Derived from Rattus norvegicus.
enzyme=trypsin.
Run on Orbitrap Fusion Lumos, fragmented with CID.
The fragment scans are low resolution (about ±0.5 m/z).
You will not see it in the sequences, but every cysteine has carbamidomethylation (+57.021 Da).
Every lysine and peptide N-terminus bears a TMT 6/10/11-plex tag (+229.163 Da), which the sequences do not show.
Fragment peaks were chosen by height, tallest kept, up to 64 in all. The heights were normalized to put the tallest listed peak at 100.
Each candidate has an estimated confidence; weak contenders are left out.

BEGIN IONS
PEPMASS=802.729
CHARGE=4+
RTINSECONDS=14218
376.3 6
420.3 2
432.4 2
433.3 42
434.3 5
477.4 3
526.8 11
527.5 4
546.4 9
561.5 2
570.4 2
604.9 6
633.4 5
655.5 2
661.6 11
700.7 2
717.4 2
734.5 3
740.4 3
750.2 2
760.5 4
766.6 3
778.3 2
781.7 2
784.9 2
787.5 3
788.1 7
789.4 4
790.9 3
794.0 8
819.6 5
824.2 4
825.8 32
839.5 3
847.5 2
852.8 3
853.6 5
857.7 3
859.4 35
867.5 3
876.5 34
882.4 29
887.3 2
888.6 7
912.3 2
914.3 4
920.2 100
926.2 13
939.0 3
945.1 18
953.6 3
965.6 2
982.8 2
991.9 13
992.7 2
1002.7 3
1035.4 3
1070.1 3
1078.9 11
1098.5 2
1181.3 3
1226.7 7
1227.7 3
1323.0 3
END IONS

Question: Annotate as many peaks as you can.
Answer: y1 +K 376.3 | y2 +G 433.3 | y3 +L 546.4 | y4 +S 633.4 | y5 +T 734.5 | y6 +L 847.5 | y14²⁺ 991.9 | y14³⁺ 661.6 | y16²⁺ +SS 1078.9 | b4 740.4 | b5 +V 839.5 | b6 +N 953.6 | b7²⁺ +V 526.8 | b9 +SS 1226.7 | b14²⁺ 1002.7 | b17²⁺ +DEL 1181.3 | y5-NH3 717.4 | y2 isotope 434.3 | b9 isotope 1227.7

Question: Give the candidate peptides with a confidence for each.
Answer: NPLWVNVSSPPLLKDELLTSLGK, 0.99

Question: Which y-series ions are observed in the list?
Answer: y1, y2, y3, y4, y5, y6, y14 and y16.